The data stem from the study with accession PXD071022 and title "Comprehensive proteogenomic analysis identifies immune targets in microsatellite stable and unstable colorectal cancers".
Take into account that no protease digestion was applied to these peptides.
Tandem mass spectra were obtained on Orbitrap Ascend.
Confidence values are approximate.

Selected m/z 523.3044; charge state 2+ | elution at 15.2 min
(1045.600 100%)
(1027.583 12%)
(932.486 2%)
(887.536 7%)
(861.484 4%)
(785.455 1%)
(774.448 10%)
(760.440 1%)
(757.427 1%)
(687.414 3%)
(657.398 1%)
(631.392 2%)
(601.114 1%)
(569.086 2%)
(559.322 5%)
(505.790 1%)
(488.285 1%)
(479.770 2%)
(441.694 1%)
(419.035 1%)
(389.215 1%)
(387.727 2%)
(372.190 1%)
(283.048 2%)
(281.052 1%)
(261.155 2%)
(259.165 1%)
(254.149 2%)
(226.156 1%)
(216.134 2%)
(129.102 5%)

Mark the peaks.
261.155 y2, 389.215 y3, 488.285 y4, 559.322 y5, 687.414 y6, 774.448 y7, 387.727 y7(2+), 887.536 y8, 657.398 b7, 785.455 b8, 129.102 y1-H2O, 372.190 y3-NH3, 757.427 y7-NH3, 254.149 b3-H2O, 1045.600 p

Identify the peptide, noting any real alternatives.
1) GTISKAVQNK: near certain

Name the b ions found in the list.
b7 and b8.

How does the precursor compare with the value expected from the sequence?
The theoretical m/z is 523.3037, which gives an error of +1.4 ppm.

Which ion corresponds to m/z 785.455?
m/z 785.455 corresponds to b8, i.e. the first 8 residues (GTISKAVQ), charge 1+.